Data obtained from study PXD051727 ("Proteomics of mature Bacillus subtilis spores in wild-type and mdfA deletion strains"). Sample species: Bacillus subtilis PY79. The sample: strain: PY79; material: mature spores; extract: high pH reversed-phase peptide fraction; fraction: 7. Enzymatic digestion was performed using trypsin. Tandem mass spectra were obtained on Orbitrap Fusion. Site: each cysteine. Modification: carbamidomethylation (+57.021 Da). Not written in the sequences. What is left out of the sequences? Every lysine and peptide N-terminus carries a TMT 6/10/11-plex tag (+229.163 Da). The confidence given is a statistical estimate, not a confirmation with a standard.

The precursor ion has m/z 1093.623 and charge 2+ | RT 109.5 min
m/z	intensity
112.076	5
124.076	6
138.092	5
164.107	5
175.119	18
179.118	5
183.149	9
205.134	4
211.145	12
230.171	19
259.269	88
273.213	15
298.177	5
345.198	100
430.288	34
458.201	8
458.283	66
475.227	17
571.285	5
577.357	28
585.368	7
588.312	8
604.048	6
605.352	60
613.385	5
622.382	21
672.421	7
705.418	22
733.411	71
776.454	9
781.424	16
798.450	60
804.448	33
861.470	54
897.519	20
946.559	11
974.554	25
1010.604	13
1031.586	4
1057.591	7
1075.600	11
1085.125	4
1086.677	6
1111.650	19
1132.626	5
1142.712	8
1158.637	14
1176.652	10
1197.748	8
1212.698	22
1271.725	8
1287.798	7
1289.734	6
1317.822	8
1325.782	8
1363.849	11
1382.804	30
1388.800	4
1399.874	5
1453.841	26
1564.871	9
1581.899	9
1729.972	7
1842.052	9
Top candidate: DLFQAGLTTIVPIIGGGER 0.99
Modifications: only the fixed ones | Formula: C96[13C]4H165N24[15N]O29 | Matched intensity: 78% | Bonds covered: 14 of 18 | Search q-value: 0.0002 | From protein: Global transcriptional regulator CodY (codY, P39779) | Residues: 104-122 | Species: Bacillus subtilis | Neutral mass: 2185.231 Da
Ions assigned:
* 175.12 = y1
* 475.23 = y5
* 588.31 = y6
* 798.45 = y8
* 897.52 = y9
* 1010.60 = y10
* 1111.65 = y11
* 1212.70 = y12
* 1325.78 = y13
* 1382.80 = y14
* 1453.84 = y15
* 1581.90 = y16
* 1842.05 = y18
* 345.20 = b1
* 458.28 = b2
* 605.35 = b3
* 733.41 = b4
* 804.45 = b5
* 861.47 = b6
* 974.55 = b7
* 1075.60 = b8
* 1176.65 = b9
* 1289.73 = b10
* 1388.80 = b11
* 458.20 = y5-17
* 571.29 = y6-17
* 781.42 = y8-17
* 1564.87 = y16-17
* 1057.59 = b8-18
* 1158.64 = b9-18
* 1271.73 = b10-18
* 430.29 = a2
* 577.36 = a3
* 705.42 = a4
* 776.45 = a5
* 946.56 = a7
* 183.15 = internal PI-28
* 211.15 = internal PI
* 230.17 = intact tag